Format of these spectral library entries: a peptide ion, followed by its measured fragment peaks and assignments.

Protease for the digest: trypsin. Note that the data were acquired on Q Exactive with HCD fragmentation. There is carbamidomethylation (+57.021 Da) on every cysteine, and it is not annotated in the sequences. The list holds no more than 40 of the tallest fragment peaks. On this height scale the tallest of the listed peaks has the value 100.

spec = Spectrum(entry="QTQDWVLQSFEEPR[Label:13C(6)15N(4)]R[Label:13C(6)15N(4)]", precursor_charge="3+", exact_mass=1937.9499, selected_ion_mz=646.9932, mzs=[101.072,110.072,119.082,120.081,129.066,129.103,133.061,136.076,137.117,140.071,155.127,159.077,159.092,184.109,185.093,185.128,185.165,199.181,201.124,212.103,227.176,233.165,244.094,317.682,323.137,448.289,456.172,534.771,590.814,591.315,634.352,640.852,640.985,641.333,641.653,733.887,791.404,846.915,855.441,855.929], intensities=[74,29,29,80,20,22,20,40,27,25,18,23,64,28,36,67,22,27,24,28,19,23,13,23,25,32,26,28,12,69,48,88,85,100,28,97,36,27,36,45], annotation=["a1","","","imm F","","","","","","","","","imm W","","","y1","","","","b2-H2O","","","int QD","","","y3","b4-NH3","y8(2+)","","y9(2+)","","y10(2+)","precursor-H2O(3+)","","","y11(2+)","y12(2+)","y13-NH3(2+)","y13(2+)",""])
Certainty: very high